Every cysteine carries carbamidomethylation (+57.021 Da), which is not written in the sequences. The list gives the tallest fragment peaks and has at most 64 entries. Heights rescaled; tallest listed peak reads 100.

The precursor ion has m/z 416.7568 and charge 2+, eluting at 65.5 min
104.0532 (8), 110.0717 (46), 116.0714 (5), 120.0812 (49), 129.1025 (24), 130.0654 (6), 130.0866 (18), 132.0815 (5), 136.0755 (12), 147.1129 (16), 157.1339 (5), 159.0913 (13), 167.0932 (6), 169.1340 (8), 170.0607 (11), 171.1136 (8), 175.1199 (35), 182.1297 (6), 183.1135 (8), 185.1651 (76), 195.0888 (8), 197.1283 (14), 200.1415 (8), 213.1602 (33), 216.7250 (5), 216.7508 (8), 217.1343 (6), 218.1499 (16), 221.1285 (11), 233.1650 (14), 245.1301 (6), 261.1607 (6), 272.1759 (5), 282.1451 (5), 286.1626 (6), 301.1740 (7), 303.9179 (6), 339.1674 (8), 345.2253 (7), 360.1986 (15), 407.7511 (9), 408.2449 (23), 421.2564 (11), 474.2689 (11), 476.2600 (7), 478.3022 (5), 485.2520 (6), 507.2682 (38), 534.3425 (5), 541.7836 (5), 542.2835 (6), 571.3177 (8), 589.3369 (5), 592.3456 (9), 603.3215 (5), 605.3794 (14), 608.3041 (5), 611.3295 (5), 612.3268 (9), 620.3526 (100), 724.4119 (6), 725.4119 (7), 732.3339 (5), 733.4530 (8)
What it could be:
1. VILFGQR | very likely
Modified residues: none; Chemical formula: C39H65N11O9; Calculated mass: 831.4967 Da; Cleavages seen: 4 of 6; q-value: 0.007; Species: Mus musculus; Measured neutral mass: 831.499 Da; Order not fixed by the main ion series: V1-I2, G5-Q6
Matched peaks: 120.08 is F immonium, 175.12 is y1, 185.17 is a2, 213.16 is b2, 233.17 is int. LF-CO, 261.16 is int. LF, 360.20 is y3, 407.75 is p-H2O²⁺, 408.24 is p-NH3²⁺, 507.27 is y4, 603.32 is y5-NH3, 620.35 is y5

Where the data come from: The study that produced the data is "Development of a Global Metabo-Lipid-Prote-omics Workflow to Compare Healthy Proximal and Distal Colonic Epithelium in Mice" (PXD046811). The sample was obtained from Mus musculus. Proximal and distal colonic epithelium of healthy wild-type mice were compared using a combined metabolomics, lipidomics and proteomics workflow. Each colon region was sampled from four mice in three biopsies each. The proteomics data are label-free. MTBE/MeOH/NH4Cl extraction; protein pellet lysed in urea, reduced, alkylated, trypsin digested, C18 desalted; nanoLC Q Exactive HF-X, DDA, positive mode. Experimental condition: genotype: wild type; health: healthy. The protease here was trypsin. Setup: Q Exactive HF-X, HCD.